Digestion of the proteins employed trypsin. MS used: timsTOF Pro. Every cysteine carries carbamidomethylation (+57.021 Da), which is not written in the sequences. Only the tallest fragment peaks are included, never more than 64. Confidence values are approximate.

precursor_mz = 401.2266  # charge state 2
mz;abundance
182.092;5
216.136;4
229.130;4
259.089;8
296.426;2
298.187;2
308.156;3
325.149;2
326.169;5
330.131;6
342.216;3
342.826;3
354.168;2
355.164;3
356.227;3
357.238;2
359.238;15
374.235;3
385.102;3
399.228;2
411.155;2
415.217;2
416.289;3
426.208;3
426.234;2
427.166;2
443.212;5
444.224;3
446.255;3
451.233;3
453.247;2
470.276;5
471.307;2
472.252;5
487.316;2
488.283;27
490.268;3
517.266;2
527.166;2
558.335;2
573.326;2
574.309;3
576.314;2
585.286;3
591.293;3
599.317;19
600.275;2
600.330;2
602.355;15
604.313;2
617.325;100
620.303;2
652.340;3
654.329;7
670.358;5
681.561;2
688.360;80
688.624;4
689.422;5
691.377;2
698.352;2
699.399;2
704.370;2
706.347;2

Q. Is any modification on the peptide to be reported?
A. No.

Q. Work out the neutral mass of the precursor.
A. 800.439 Da, found by subtracting 1.00728 from the m/z and multiplying the difference by 2.

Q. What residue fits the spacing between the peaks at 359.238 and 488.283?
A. The match is glutamate (E): gap 129.045, residue mass 129.043.

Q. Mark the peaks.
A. 617.33 y5 | 688.36 y6 | 488.28 y4 | 599.32 y5-H2O | 359.24 y3 | 330.13 int. AEE | 443.21 b4 | 470.28 y4-H2O | 670.36 y6-H2O | 229.13 y2-NH3 | 342.22 y3-NH3 | 415.22 a4

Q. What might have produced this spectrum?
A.
1. LAEELAR: 95%

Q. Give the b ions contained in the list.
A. b4.

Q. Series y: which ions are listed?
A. y3, y4, y5 and y6.

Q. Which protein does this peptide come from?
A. Cysteine synthase (CCNA_01493, A0A0H3C9I7), residues 134 to 140.

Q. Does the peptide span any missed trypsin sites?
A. Missed cleavages: none.